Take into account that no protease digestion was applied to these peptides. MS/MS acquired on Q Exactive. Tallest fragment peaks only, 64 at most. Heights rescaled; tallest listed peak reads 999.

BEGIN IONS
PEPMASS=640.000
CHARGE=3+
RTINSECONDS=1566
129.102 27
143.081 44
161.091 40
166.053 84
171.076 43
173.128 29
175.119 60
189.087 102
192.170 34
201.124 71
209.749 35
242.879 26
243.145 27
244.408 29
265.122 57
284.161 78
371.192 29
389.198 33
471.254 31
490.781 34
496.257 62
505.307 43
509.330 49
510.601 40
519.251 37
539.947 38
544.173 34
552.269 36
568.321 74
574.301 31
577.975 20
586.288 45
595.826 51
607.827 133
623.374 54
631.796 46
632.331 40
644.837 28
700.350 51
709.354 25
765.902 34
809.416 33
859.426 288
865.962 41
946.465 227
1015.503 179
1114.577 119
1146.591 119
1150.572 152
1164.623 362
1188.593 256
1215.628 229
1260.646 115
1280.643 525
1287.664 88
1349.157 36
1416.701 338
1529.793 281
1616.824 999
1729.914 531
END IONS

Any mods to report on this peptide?
No reportable modification.

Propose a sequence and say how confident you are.
STLSLEVNKSPETKNDR (confidence 99%)

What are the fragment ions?
175.119 -> y(1) | 859.426 -> y(7) | 946.465 -> y(8) | 1188.593 -> y(10) | 1287.664 -> y(11) | 1416.701 -> y(12) | 1529.793 -> y(13) | 1616.824 -> y(14) | 1729.914 -> y(15) | 189.087 -> b(2) | 389.198 -> b(4) | 586.288 -> y(10)-NH3²⁺ | 700.350 -> y(12)-NH3²⁺ | 171.076 -> b(2)-H2O | 284.161 -> b(3)-H2O | 371.192 -> b(4)-H2O | 161.091 -> a(2) | 173.128 -> LS-CO internal | 201.124 -> LS internal | 243.145 -> NK internal | 471.254 -> EVNK internal

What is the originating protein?
Lipopolysaccharide-responsive and beige-like anchor protein (LRBA, P50851), residues 1642 to 1658.